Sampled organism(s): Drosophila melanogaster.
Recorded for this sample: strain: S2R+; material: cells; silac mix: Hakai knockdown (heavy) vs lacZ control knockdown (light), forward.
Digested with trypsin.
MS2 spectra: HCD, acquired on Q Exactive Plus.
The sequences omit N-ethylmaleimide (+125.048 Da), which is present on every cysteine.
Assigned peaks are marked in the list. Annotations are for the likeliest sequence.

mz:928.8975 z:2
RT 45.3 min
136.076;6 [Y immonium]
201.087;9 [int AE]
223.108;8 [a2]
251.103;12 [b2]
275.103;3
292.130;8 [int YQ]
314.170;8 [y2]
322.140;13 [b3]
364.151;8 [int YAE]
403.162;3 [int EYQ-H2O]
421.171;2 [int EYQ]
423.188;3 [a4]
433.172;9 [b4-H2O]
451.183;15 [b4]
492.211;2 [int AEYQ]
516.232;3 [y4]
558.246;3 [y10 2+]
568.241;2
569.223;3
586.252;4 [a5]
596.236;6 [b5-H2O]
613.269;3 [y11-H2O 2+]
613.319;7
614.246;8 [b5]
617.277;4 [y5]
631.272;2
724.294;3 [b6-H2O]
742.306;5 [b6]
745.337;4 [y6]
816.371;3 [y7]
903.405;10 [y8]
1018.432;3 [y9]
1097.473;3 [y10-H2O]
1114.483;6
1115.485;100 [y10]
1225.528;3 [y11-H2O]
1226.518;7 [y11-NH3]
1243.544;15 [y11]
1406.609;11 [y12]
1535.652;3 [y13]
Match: SYAEYQPDSAQTSDER(+10)
Confidence: 99%
Modified residues: a heavy SILAC label on R16
Chemical formula: C70[13C]6H111N17[15N]4O33
Calculated mass: 1855.7736 Da
Share of listed intensity explained: 93%
Bond coverage: 12 of 15
Neutral mass: 1855.780 Da
Order not shown by the fragments: S1-Y2, S13-D14, E15-R16